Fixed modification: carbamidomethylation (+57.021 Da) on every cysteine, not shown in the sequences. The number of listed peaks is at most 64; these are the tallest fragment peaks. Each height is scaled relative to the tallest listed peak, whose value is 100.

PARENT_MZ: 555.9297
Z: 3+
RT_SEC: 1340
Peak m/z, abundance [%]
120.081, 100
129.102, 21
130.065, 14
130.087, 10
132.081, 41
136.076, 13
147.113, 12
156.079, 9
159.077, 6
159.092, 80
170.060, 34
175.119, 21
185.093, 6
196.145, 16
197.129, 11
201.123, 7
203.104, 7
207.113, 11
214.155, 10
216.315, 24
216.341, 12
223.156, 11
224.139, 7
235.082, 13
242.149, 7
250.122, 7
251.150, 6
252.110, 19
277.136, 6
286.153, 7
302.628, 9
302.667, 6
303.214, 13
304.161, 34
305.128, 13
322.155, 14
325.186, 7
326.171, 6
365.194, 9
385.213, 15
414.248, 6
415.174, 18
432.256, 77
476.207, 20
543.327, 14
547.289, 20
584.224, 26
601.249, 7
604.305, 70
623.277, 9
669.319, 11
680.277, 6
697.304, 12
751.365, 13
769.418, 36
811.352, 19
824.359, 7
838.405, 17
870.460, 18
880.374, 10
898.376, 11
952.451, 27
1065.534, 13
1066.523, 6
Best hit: WYNHINSFGDERK
Conf.: 0.99
Modified residues: none | Calculated mass: 1664.7696 Da | Precursor mass error: -1.4 ppm | Share of listed intensity explained: 57% | Backbone bonds with an ion: 9 of 12 | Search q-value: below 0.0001 | Precursor neutral mass: 1664.767 Da | Order not fixed by the main ion series: W1-H4
Peak assignments: immonium F (120.081), immonium W (159.092), y3 (432.256), y5 (604.305), y8 (952.451), b4-NH3 (584.224), y1-H2O (129.102), y4 (547.289), internal NH (252.110), b6-NH3 (811.352), internal YNH (415.174), y7 (838.405), a2 (322.155), y6 (751.365), immonium Y (136.076), y9 (1065.534), y2 (303.214), b5-NH3 (697.304), y1 (147.113), b7-NH3 (898.376), internal HI-CO (223.156), y1-NH3 (130.087), internal NHI (365.194), internal ER (286.153), b4 (601.249), internal HI (251.150), y3-H2O (414.248)

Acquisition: The specimen is from Echinococcus multilocularis. The sample: material: metacestode vesicle tissue; method: nanoLC C18, Q Exactive, data-dependent label-free. Protease for the digest: trypsin. The fragments were produced by HCD.